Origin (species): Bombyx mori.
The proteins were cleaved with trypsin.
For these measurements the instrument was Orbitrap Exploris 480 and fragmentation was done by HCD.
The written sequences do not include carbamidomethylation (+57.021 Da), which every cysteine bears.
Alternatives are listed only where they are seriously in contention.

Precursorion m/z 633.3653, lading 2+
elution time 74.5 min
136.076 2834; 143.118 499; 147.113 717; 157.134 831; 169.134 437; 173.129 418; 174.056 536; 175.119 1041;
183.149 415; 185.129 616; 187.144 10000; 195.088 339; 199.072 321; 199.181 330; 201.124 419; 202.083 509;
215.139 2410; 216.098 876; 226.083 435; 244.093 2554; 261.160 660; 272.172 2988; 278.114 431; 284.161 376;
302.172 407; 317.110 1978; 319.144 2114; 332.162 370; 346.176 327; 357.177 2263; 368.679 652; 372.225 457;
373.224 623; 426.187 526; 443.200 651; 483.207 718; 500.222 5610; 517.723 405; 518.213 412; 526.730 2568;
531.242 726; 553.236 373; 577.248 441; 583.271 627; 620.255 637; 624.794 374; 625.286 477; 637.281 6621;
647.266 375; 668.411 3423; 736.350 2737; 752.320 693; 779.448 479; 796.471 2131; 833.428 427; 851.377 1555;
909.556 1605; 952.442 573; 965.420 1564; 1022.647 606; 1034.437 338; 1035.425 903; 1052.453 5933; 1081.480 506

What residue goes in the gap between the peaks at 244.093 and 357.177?
The spacing of 113.084 matches leucine or isoleucine (L/I), whose residue mass is 113.084.

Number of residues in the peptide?
Residues: 11.

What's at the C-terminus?
Arginine (R)

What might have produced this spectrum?
NELIQPVVTPR
Assignment confidence: confident

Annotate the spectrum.
668.411: y6
272.172: y2
244.093: b2
357.177: b3
796.471: y7
909.556: y8
175.119: y1
216.098: a2
373.224: y3
1022.647: y9
779.448: y7-NH3
226.083: b2-H2O

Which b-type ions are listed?
b2 and b3.

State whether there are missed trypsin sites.
The peptide contains none.

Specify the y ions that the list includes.
y1, y2, y3, y6, y7, y8 and y9.